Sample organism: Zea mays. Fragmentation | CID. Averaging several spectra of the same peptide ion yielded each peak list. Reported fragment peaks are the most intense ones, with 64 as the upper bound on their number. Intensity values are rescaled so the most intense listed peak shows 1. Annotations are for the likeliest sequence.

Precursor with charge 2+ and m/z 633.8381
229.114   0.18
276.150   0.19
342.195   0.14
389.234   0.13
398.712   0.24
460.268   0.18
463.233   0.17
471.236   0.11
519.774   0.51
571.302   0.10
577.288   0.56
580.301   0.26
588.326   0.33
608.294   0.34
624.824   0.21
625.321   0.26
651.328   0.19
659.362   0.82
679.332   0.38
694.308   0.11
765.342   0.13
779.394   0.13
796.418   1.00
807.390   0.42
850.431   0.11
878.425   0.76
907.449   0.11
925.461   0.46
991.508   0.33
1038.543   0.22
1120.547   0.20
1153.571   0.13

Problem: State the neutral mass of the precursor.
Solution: The calculation (m/z − 1.00728) × 2 returns 1265.662 Da.

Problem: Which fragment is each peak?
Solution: 796.418 -> y(7), 659.362 -> y(6), 878.425 -> b(8), 577.288 -> y(10)(2+), 519.774 -> y(9)(2+), 925.461 -> y(8), 807.390 -> b(7), 679.332 -> b(6), 608.294 -> b(5), 991.508 -> b(9), 588.326 -> y(5), 625.321 -> parent-17(2+), 580.301 -> a(5), 398.712 -> y(7)(2+), 1038.543 -> y(9), 624.824 -> parent-18(2+), 1120.547 -> b(10), 276.150 -> y(2), 651.328 -> a(6), 229.114 -> b(2), 460.268 -> y(4), 463.233 -> y(8)(2+), 342.195 -> b(3), 779.394 -> y(7)-17, 1153.571 -> y(10), 389.234 -> y(3), 471.236 -> b(4), 850.431 -> a(8), 907.449 -> y(8)-18, 571.302 -> y(5)-17

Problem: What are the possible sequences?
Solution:
1) LDLEHAQALEK | 0.99

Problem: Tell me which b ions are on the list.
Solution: b2, b3, b4, b5, b6, b7, b8, b9 and b10.

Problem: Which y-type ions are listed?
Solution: y2, y3, y4, y5, y6, y7, y8, y9 and y10.

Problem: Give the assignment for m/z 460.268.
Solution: The identity of the m/z 460.268 peak is y(4): the last 4 residues (ALEK), charge 1+.